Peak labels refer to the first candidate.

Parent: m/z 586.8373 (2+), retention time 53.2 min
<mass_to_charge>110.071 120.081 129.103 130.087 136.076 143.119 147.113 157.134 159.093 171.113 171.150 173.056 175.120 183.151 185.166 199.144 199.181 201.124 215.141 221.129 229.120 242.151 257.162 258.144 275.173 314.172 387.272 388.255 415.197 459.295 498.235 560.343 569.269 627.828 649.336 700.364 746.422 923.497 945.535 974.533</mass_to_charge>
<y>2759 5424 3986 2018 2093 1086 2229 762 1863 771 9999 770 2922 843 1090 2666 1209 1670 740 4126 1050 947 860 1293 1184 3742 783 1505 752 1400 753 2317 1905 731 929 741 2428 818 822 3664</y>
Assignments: 171.15 a2; 129.10 y1-H2O; 314.17 b3; 974.53 y8; 199.14 b2; 746.42 y6; 560.34 y5; 147.11 y1; 130.09 y1-NH3; 159.09 immonium W; 201.12 internal DL-CO; 388.26 y3; 459.30 y4; 258.14 y2-NH3; 275.17 y2; 229.12 internal DL; 242.15 internal LQ; 257.16 y2-H2O; 415.20 internal DLW
ID: VVDLWTALQK (confidence 99%)
Modified residues: none
Formula: C55H89N13O15
Theoretical neutral mass: 1171.6601 Da
Error: -0.1 ppm
Matched intensity: 59%
Backbone bonds with an ion: 8 of 9
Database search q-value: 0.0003
Measured neutral mass: 1171.660 Da
Order not fixed by the main ion series: none

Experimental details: Protease for the digest: trypsin. Fragmentation type: HCD.